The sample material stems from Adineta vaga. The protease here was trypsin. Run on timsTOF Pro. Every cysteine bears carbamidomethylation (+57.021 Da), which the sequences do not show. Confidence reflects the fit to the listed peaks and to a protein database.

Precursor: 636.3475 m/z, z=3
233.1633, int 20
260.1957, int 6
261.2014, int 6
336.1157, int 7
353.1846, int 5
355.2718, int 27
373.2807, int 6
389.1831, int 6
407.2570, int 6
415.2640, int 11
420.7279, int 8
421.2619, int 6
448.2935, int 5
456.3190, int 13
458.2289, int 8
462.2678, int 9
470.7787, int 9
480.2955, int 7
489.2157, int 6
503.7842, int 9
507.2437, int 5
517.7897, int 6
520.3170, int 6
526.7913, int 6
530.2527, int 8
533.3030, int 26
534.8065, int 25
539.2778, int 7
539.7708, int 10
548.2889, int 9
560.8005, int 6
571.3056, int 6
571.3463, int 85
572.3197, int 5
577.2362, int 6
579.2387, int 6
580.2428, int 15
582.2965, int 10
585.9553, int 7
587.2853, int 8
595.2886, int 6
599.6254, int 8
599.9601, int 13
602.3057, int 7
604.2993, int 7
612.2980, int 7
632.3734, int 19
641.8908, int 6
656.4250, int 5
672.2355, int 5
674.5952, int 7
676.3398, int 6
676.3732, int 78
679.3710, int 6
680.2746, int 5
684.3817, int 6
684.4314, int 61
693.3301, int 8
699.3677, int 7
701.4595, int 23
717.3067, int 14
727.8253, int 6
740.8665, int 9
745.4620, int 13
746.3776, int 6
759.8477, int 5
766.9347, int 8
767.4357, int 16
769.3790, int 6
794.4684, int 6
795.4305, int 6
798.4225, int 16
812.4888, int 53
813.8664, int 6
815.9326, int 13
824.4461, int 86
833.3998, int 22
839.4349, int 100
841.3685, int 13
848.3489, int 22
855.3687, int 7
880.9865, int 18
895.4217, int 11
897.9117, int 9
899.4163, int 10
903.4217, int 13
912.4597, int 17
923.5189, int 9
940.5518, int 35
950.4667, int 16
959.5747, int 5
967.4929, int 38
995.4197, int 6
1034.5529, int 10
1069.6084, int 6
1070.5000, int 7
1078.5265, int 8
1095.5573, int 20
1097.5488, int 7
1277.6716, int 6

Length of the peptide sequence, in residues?
The peptide is 16 residues long.

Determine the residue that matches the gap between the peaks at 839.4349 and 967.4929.
Taking the difference yields 128.0580, in agreement with glutamine (Q), residue mass 128.0586.

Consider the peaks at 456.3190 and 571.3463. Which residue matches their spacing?
The peaks are 115.0273 apart, matching aspartate (D) with residue mass 115.0269.

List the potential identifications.
KLLTDLQQQYGDMLIK - 99%

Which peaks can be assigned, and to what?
{"y2": 260.1957, "b3": 355.2718, "y3": 373.2807, "b4": 456.3190, "TDLQ internal": 458.2289, "b8-NH3^2": 462.2678, "b8^2": 470.7787, "b9^2": 534.8065, "y9-H2O^2": 539.2778, "y9-NH3^2": 539.7708, "b5": 571.3463, "y6": 676.3732, "b6": 684.4314, "b7-H2O": 794.4684, "b7": 812.4888, "y7": 839.4349, "b8-NH3": 923.5189, "b8": 940.5518, "y8-NH3": 950.4667, "y8": 967.4929, "y9-NH3": 1078.5265, "y9": 1095.5573}